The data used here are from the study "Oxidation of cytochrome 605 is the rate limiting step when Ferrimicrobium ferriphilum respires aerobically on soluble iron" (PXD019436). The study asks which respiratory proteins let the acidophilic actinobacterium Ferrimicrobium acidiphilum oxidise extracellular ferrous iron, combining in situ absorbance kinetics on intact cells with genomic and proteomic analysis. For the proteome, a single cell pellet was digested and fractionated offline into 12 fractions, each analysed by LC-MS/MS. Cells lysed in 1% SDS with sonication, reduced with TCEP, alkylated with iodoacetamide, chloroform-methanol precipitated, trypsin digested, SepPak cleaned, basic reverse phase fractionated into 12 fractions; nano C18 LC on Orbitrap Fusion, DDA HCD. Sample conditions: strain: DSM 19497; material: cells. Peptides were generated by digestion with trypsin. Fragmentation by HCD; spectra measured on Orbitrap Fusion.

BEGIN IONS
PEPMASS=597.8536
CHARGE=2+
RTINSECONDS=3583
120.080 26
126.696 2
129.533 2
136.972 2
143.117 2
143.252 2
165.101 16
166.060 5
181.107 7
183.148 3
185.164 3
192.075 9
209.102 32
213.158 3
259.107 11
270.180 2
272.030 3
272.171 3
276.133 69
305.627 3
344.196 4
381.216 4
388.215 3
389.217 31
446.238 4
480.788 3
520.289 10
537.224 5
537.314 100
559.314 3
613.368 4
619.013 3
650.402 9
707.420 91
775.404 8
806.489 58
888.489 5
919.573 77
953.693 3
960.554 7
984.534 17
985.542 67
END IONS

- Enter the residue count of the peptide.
  Number of residues: 11.

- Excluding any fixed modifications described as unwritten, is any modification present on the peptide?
  No, there is none to report.

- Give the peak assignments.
  272.171 is y2 +PR, 537.314 is y5 +PPA, 650.402 is y6 +I, 707.420 is y7 +G, 806.489 is y8 +V, 919.573 is y9 +L, 276.133 is b2 +FQ, 389.217 is b3 +L, 520.289 is y5-NH3, 259.107 is b2-NH3, 185.164 is internal-LV-CO, 213.158 is internal-LV, 270.180 is internal-LVG, 120.080 is imm(F)

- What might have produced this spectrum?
  FQLVGIPPAPR
Certainty: high

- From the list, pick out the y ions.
  y2, y5, y6, y7, y8 and y9.

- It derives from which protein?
  Chaperone protein DnaK (dnaK, A0A0D8FY77), residues 429 to 439.

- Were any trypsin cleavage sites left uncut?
  The peptide contains none.